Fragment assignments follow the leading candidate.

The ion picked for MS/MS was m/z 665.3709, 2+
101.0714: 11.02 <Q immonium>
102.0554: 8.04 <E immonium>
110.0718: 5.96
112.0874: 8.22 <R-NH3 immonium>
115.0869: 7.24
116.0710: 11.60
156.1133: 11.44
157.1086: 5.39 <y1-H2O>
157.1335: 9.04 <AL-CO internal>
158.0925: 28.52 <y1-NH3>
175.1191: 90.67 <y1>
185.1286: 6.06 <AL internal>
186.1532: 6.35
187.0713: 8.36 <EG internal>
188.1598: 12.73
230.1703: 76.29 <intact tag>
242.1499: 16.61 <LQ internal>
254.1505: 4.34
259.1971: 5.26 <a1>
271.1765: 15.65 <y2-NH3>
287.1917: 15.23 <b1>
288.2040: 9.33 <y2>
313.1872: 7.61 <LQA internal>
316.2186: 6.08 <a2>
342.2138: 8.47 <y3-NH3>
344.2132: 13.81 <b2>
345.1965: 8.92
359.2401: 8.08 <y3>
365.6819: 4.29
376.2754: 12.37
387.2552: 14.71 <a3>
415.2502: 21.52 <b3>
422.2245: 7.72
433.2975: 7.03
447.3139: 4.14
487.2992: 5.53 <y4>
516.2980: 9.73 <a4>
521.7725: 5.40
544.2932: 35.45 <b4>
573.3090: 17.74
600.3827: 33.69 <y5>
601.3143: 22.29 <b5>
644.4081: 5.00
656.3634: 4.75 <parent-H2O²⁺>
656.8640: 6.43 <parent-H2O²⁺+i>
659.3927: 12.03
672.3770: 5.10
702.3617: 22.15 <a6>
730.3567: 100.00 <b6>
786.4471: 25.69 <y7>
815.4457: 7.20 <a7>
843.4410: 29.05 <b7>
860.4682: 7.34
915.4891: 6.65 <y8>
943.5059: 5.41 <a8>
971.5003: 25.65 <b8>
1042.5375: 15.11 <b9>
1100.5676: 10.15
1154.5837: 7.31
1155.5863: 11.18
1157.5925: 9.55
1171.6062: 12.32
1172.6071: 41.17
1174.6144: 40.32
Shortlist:
- [+229.1629]-GGAEGELQALR (99%)
Mods: a TMT 6/10/11-plex tag on the N-terminus | Theoretical neutral mass: 1328.7251 Da | Share of listed intensity explained: 72% | Backbone bonds with an ion: 10 of 10 | From protein: Plectin (Plec, Q9QXS1) | Protein positions: 1614-1624 | Measured neutral mass: 1328.727 Da | Order taken from the database: none

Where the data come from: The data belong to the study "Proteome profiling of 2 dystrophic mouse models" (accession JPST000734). The sample under study is from Mus musculus. Sample conditions: strain: C57BL/6 background; material: tibialis anterior muscle; health: mixed: healthy and Duchenne muscular dystrophy models; time: 16 weeks of age; multiplexed genotypes: wild type, mdx, mdx52 (3 mice each); fraction: IEF fraction 24. Proteolysis was carried out with trypsin. The peptide ions were fragmented by HCD; the mass spectrometer was Q Exactive.